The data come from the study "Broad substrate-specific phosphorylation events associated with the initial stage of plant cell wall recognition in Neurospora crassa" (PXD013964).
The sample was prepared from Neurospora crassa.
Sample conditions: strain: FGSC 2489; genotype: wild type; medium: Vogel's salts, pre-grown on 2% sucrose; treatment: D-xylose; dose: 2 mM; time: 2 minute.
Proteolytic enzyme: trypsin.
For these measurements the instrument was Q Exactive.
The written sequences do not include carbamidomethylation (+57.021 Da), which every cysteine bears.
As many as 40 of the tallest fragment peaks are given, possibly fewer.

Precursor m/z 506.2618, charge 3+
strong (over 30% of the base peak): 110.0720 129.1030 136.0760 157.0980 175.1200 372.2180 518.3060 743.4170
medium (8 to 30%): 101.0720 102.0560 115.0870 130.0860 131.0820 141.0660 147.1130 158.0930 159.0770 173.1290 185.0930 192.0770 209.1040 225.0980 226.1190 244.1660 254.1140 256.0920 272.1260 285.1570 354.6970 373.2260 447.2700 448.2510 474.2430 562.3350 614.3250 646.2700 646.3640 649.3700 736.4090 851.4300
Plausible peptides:
1. SPSLNSSTPQASGKR	0.99
Modifications: none | Elemental formula: C61H105N21O24 | Calculated mass: 1515.7641 Da | Error: -0.4 ppm | Matched intensity: 37% | From protein: choline-phosphate cytidylyltransferase (NCU03880, Q7RXH0) | Position in protein: 2-16 | Organism: Neurospora crassa | Measured neutral mass: 1515.764 Da | Stretches of unproven order: S1-P2, L4-T8, S12-K14
Fragment matches:
  101.0720 imm. Q
  157.0980 a2
  158.0930 y1-NH3
  175.1200 y1
  185.0930 b2
  254.1140 b3-H2O
  272.1260 b3
  372.2180 y7^2+
  447.2700 y4
  518.3060 y5
  614.3250 y12-H2O^2+
  646.3640 y6
  743.4170 y7